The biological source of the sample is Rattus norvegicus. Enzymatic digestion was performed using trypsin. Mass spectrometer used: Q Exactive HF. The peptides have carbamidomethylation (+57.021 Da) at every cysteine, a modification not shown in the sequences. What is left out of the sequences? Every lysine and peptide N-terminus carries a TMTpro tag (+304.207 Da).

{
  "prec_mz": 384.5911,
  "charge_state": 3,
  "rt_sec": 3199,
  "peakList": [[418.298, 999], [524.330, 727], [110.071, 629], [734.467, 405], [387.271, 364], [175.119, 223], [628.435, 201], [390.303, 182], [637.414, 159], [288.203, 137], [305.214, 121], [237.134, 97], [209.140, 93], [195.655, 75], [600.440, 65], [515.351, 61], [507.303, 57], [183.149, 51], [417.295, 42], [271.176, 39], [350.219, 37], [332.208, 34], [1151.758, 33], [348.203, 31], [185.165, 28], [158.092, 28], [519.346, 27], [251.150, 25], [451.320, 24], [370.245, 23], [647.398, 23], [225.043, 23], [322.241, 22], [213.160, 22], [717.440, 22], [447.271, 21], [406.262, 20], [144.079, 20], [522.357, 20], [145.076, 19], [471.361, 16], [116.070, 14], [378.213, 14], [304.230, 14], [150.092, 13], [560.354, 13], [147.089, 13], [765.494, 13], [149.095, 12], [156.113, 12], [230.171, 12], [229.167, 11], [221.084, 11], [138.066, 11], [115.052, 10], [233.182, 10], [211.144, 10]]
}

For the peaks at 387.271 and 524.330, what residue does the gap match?
The gap comes to 137.059. The residue that fits is histidine (H), residue mass 137.059.

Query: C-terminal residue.
R, arginine.

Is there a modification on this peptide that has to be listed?
The answer is no.

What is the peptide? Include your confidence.
#1 IPLHVLR 99%

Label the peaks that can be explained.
[(110.071, "imm(H)"), (158.092, "y1-NH3"), (175.119, "y1"), (183.149, "int. PL-CO"), (185.165, "int. VL-CO"), (209.140, "int. HV-CO"), (211.144, "int. PL"), (213.160, "int. VL"), (237.134, "int. HV"), (251.150, "int. LH"), (271.176, "y2-NH3"), (288.203, "y2"), (305.214, "tag ion"), (348.203, "int. PLH"), (350.219, "int. LHV"), (370.245, "y3-NH3"), (387.271, "y3"), (390.303, "a1"), (418.298, "b1"), (447.271, "int. PLHV"), (507.303, "y4-NH3"), (515.351, "b2"), (524.330, "y4"), (560.354, "int. PLHVL"), (600.440, "a3"), (628.435, "b3"), (637.414, "y5"), (717.440, "y6-NH3"), (734.467, "y6"), (765.494, "b4"), (1151.758, "precursor")]

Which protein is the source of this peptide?
Ras GTPase-activating protein 3 (Rasa3, Q9QYJ2), residues 248 to 254.